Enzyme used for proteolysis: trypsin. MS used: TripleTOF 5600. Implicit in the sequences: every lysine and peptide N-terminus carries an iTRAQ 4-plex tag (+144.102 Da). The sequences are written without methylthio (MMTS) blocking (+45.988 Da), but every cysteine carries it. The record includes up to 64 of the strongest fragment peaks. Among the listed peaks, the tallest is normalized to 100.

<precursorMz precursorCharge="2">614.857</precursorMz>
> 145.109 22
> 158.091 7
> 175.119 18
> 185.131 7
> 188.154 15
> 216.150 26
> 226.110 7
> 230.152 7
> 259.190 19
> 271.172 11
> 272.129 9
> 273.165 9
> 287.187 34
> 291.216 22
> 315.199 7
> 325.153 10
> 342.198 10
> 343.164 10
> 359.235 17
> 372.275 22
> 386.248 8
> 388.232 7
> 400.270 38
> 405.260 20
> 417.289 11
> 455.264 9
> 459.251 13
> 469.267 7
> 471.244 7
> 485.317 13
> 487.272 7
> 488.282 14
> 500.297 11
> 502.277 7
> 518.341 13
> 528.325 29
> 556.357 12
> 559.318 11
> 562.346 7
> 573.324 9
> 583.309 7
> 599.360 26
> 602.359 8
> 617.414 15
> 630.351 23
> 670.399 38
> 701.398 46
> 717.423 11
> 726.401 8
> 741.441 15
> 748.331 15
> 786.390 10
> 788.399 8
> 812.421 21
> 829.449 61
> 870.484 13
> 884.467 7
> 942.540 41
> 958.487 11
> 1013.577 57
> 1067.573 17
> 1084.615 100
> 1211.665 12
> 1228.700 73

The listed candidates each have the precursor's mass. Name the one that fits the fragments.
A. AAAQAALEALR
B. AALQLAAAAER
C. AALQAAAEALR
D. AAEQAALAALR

Option C: AALQAAAEALR. The b and y ion matches total 9 for A, 9 for B, 17 for C and 7 for D.

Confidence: secure
What each peak is:
- tag ion, 145.109
- y1-NH3, 158.091
- y1, 175.119
- a1, 188.154
- b1, 216.150
- a2, 259.190
- y2-NH3, 271.172
- b2, 287.187
- y7-H2O++, 342.198
- y3, 359.235
- a3, 372.275
- b3, 400.270
- y4, 488.282
- b4, 528.325
- y5, 559.318
- b5, 599.360
- y6, 630.351
- b6, 670.399
- y7, 701.398
- b7, 741.441
- y8-NH3, 812.421
- y8, 829.449
- b8, 870.484
- y9, 942.540
- y10, 1013.577